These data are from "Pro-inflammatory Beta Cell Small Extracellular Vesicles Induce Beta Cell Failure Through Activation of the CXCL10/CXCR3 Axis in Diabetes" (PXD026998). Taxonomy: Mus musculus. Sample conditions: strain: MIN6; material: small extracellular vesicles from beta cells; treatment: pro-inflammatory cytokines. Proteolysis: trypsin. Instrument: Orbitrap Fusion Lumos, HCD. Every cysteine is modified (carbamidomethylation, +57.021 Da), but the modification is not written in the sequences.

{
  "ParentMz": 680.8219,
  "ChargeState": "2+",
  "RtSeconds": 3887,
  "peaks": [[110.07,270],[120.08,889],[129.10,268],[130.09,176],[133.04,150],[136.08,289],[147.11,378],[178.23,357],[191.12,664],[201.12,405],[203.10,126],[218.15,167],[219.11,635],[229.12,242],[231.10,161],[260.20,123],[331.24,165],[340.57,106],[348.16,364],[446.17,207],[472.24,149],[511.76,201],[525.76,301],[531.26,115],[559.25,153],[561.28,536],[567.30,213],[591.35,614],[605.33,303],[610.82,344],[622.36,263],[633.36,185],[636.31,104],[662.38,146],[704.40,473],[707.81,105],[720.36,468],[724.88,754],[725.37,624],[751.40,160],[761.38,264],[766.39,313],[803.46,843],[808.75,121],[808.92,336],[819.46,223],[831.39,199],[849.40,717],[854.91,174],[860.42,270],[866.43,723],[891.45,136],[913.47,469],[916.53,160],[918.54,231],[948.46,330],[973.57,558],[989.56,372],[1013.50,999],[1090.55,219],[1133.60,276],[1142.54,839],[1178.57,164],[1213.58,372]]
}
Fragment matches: 120.08 [F immonium]; 129.10 [y1-H2O]; 130.09 [y1-NH3]; 136.08 [Y immonium]; 147.11 [y1]; 191.12 [a2]; 201.12 [y2-NH3]; 218.15 [y2]; 219.11 [b2]; 331.24 [y3]; 348.16 [b3]; 605.33 [y5-NH3]; 622.36 [y5]; 751.40 [y6]; 849.40 [y7-NH3]; 866.43 [y7]; 1013.50 [y8]; 1142.54 [y9]; 1213.58 [y10]
Candidates, best first:
  FAEFDEYQLAK - high
Modifications: none; Chemical formula: C64H89N13O20; Calculated mass: 1359.6347 Da; Backbone bonds with an ion: 9 of 10; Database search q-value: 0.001; Protein match: Telomerase protein component 1 (Tep1, P97499); Location: 373-383; Taxon: Mus musculus; Observed mass: 1359.629 Da
Looks chimeric with: SRPQPAEFHAVLDPAYIK, 3+, precursor 680.36. Ions: 260.20 [y2]; 591.35 [y5]; 766.39 [b7]; 819.46 [y7]; 918.54 [y8]